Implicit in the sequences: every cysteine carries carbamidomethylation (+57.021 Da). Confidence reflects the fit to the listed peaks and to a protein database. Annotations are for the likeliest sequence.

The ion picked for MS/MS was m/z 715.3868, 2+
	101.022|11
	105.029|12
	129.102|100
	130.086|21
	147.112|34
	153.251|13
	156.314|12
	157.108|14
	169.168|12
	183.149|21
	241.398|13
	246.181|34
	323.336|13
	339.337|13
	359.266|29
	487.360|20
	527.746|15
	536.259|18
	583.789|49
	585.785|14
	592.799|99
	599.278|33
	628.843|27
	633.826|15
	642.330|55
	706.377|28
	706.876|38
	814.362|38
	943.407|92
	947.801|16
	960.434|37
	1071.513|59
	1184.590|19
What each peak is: 147.112: y1+ | 246.181: y2+ | 359.266: y3+ | 487.360: y4+ | 599.278: b5+ | 814.362: b7+ | 943.407: b8+ | 1071.513: b9+ | 536.259: b9++ | 1184.590: b10+ | 592.799: b10++ | 642.330: b11++ | 129.102: y1-H2O+ | 130.086: y1-NH3+ | 527.746: b9-NH3++ | 583.789: b10-H2O++ | 633.826: b11-NH3++ | 706.377: parent-H2O++ | 706.876: parent-NH3++
Proposed peptides: {"RPETDTNEKLVK": "high, 99%"}
Formula: C60H104N18O22
Precursor mass error: +1.3 ppm
Backbone bonds with an ion: 6 of 11
Taxon: Trypanosoma cruzi
Measured neutral mass: 1428.759 Da
Residues whose order the peaks leave open: R1-D5, T6-N7

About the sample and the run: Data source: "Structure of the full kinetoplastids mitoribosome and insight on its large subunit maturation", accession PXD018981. Species listed for the study: Leishmania tarentolae and Trypanosoma cruzi cruzi. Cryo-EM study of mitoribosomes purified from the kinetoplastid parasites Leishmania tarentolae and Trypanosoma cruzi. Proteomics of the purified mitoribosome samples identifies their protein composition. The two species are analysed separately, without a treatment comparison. The digesting enzyme was trypsin. The instrument used was Q Exactive.